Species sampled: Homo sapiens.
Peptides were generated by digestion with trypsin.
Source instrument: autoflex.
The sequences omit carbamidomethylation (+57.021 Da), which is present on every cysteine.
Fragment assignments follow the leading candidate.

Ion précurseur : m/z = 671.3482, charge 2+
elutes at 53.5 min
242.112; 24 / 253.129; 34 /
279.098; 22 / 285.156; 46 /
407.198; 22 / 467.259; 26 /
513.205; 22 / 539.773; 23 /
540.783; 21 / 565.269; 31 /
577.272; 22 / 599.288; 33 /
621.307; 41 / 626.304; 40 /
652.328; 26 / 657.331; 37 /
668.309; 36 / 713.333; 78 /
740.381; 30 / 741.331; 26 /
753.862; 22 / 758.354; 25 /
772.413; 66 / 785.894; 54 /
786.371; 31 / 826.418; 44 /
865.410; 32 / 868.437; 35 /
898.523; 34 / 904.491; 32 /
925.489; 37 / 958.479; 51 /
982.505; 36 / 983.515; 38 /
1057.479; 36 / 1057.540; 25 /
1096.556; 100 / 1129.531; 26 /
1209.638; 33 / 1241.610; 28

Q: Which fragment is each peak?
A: 621.307 is y5 | 758.354 is y6 +H | 958.479 is y8 +SI | 1057.540 is y9 +V | 285.156 is b3 +GNL | 982.505 is b9 | 1096.556 is b10 +N | 1209.638 is b11 +I | 741.331 is y6-NH3 | 539.773 is b10-H2O²⁺ | 983.515 is b9 13C

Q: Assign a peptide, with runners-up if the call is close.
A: GNLVSIHNFNIN
Chance of being right: 0.99
Alternatives: n/a

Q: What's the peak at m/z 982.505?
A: Identity of m/z 982.505: b9 - the first 9 residues (GNLVSIHNF), charge 1+.